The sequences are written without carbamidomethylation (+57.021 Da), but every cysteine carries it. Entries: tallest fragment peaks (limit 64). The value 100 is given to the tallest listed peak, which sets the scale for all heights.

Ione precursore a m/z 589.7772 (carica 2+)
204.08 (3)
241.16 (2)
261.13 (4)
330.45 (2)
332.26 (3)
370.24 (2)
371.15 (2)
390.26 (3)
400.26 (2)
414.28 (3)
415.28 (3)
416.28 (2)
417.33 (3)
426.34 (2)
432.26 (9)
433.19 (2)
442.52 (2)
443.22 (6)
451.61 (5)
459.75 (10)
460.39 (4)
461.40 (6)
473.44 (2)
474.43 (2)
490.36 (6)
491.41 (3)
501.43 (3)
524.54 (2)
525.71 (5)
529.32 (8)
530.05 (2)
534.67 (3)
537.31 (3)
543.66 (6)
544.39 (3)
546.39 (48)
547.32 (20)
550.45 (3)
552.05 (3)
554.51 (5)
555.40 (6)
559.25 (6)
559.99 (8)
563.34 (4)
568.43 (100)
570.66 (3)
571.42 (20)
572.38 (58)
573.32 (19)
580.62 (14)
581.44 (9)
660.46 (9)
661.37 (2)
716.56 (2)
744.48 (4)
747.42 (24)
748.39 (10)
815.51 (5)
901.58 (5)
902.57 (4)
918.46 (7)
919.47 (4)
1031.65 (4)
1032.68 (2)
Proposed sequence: MEK[Carbamyl]SAQEQGK, fairly confident
Chemical formula: C46H79N15O19S
Theoretical neutral mass: 1177.5397 Da
Mass error: +0.1 ppm
Explained intensity: 37%
Backbone bonds with an ion: 6 of 9
Protein match: Lichenan-specific phosphotransferase enzyme IIB component (licB, P46318)
Residues: 20-29
Measured neutral mass: 1177.540 Da
Peaks accounted for:
204.08,y2
261.13,b2
332.26,y3
414.28,b3-H2O
415.28,b3-NH3
432.26,b3
433.19,b3+i
443.22,y4-H2O
459.75,y8^2
461.40,y4
571.42,y5-H2O
572.38,b5-H2O or y5-NH3
580.62,precursor-H2O^2
660.46,y6
661.37,y6+i
747.42,y7
748.39,y7+i
901.58,y8-NH3
918.46,y8
919.47,y8+i

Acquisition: The sample derives from Bacillus subtilis subsp. subtilis str. 168. Cells sonicated; optional small-protein enrichment on 8.5 nm pore styrene-divinylbenzene resin; TCEP/iodoacetamide; digestion with trypsin, Lys-C or Arg-C (RapiGest in main experiment); C18 tips; nanoLC C18 20 cm; top20 CID on Orbitrap Elite or top10 HCD on Q Exactive. Conditions of this sample: strain: 168 trp+; material: cells; extract: Lys-C digest; method: LTQ Orbitrap Elite, CID. Digestion was done with trypsin. Fragmentation used: CID. MS2 resolution: low (0.5 m/z tolerance).